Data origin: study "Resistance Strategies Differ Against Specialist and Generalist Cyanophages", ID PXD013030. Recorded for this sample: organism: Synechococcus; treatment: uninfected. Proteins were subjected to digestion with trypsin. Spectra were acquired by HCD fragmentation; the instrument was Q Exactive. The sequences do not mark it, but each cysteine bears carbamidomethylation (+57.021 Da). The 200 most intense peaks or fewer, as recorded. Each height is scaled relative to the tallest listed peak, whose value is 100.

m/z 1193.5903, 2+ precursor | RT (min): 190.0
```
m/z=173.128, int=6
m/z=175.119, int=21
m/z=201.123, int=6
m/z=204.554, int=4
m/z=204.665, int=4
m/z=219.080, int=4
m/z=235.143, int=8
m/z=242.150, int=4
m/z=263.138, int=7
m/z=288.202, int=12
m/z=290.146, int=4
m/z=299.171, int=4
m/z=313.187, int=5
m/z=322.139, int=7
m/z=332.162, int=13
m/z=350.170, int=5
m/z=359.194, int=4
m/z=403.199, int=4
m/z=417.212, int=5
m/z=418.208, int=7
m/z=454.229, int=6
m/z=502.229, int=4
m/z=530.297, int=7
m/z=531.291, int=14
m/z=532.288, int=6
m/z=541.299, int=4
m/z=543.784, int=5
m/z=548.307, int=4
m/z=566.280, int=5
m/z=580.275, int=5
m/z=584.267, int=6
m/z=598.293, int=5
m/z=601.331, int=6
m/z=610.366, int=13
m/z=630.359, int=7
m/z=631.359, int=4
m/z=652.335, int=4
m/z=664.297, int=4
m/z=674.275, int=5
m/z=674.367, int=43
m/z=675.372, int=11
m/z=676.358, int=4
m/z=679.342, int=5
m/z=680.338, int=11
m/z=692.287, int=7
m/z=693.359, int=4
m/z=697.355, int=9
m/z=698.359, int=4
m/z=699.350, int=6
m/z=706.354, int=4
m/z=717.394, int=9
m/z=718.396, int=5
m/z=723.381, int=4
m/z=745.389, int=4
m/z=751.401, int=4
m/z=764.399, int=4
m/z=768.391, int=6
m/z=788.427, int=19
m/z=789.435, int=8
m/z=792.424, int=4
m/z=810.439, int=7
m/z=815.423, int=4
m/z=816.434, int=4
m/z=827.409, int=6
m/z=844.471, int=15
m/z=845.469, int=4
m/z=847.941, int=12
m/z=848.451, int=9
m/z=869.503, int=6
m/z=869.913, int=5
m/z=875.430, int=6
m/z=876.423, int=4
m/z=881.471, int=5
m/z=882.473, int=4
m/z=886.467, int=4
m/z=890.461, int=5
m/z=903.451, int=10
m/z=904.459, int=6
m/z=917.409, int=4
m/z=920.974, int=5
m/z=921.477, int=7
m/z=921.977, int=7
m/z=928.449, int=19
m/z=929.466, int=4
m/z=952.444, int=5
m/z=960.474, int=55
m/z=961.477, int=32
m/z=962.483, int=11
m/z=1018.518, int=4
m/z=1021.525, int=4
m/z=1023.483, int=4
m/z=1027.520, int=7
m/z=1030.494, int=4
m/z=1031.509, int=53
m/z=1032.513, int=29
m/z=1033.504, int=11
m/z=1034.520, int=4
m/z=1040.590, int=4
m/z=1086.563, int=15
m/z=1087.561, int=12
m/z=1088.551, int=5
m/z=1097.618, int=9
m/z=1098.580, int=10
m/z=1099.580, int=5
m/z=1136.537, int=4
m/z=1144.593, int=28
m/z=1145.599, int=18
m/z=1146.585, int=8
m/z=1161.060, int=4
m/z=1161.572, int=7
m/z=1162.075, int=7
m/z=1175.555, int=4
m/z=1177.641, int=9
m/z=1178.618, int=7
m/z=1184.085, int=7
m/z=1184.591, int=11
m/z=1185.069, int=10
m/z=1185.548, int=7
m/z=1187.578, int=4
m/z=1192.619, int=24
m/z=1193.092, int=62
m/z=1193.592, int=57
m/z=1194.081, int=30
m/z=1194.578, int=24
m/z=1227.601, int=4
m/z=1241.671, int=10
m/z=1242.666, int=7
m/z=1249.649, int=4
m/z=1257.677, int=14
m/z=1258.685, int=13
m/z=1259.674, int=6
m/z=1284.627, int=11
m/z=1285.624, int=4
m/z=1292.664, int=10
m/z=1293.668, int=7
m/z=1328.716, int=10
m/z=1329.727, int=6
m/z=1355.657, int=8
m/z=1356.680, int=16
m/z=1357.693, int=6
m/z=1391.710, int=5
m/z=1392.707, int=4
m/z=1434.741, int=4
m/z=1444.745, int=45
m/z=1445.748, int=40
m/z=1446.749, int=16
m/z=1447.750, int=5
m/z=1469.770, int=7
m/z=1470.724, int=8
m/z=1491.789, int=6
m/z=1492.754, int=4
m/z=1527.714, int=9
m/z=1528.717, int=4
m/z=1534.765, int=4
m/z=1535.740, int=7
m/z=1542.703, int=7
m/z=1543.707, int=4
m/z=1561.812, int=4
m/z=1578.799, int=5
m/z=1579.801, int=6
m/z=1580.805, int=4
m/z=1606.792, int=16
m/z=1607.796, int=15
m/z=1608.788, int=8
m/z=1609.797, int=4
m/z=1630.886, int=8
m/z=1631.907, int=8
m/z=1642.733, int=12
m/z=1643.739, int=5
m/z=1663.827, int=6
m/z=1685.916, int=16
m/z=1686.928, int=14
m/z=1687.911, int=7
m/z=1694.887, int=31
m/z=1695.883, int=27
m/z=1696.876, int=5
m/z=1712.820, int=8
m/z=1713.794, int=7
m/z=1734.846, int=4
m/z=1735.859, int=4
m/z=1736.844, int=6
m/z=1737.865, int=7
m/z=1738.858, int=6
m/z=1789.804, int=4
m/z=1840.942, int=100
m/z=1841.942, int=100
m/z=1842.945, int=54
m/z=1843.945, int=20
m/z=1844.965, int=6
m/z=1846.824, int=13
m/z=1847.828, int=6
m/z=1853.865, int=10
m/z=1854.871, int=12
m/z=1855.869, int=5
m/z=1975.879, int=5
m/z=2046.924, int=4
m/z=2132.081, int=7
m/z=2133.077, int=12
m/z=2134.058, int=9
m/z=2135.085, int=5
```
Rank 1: LGDDGSFPQLDGSGPVGIPM[Oxidation]AALR
Probability: 0.90
Other candidates: none found
PTMs: oxidation on M20 | Elemental formula: C103H164N28O35S | Monoisotopic mass: 2385.1635 Da | Error: +1.1 ppm | Share of listed intensity explained: 20% | Cleavages seen: 11 of 23 | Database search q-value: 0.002
Ion assignments: precursor(2+) 1193.592 | y6 674.367 | y17 1694.887 | y17 M+1 1695.883 | y1 175.119 | y14 1356.680 | y8 844.471 | y6-CH4SO 610.366 | int SFP 332.162 | y2 288.202 | y17(2+) 847.941 | y6 M+1 675.372 | y13 1241.671 | precursor-NH3(2+) 1185.069 | y11 1097.618 | y17-CH4SO 1630.886 | b18 1712.820 | b7 692.287 | y18(2+) M+1 921.977 | y15 1469.770 | y18(2+) 921.477 | y13 M+1 1242.666 | b16 1542.703 | y14 M+1 1357.693 | y16-H2O 1579.801 | int PQLD 454.229 | b7-H2O 674.275 | y17 M+2 1696.876 | y8 M+1 845.469 | b16 M+1 1543.707 | b9 917.409 | int M[Oxidation]AAL 403.199 | y10 1040.590 | a7 664.297 | b10 1030.494 | y16-H2O M+1 1580.805